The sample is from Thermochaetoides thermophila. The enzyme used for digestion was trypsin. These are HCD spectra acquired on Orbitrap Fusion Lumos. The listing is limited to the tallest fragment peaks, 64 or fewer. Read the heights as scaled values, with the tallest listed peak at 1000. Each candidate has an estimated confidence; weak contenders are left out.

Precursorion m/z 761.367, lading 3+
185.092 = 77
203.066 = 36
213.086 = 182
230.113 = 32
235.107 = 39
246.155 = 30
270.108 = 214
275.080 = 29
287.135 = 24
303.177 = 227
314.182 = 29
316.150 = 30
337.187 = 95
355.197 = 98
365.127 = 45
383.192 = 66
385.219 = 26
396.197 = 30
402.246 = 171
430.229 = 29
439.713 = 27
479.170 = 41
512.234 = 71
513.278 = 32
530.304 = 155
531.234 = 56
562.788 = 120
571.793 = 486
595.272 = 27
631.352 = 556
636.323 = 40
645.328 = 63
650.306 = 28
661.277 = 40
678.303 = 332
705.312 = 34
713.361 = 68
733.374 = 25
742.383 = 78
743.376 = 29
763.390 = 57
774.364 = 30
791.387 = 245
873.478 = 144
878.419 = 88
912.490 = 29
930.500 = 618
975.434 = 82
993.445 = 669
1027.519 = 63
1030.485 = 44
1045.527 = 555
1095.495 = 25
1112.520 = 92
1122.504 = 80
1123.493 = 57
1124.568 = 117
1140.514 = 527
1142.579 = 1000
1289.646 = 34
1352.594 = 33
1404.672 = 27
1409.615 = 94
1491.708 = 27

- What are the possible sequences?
  KANC[+57.0215]GFISDFPDGLETQVGAR, near certain

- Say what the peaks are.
  1142.579 → y11
993.445 → b9
930.500 → y9
631.352 → y6
1045.527 → y10
1140.514 → b10
571.793 → y11 2+
678.303 → b6
791.387 → b7
303.177 → y3
270.108 → internal PDG
213.086 → internal PD
402.246 → y4
530.304 → y5
873.478 → y8
562.788 → y11-H2O 2+
1124.568 → y11-H2O
1409.615 → b13
1112.520 → a10
878.419 → b8
975.434 → b9-H2O
1122.504 → b10-H2O
742.383 → y7-H2O
185.092 → internal PD-CO
512.234 → internal PDGLE
383.192 → internal PDGL
645.328 → y12 2+
1027.519 → y10-H2O
1123.493 → b10-NH3
763.390 → a7
531.234 → b5
365.127 → internal C[+57.0215]GF
479.170 → internal NC[+57.0215]GF
636.323 → y12-H2O 2+
661.277 → b6-NH3
203.066 → internal SD
1289.646 → y12
705.312 → b13 2+
1352.594 → b12
230.113 → internal TQ
513.278 → y5-NH3
246.155 → y2
396.197 → b7 2+
316.150 → internal ISD
774.364 → b7-NH3
912.490 → y9-H2O
314.182 → b3
275.080 → internal NC[+57.0215]
650.306 → a6
439.713 → b8 2+
1491.708 → y14
1404.672 → y13
385.219 → y4-NH3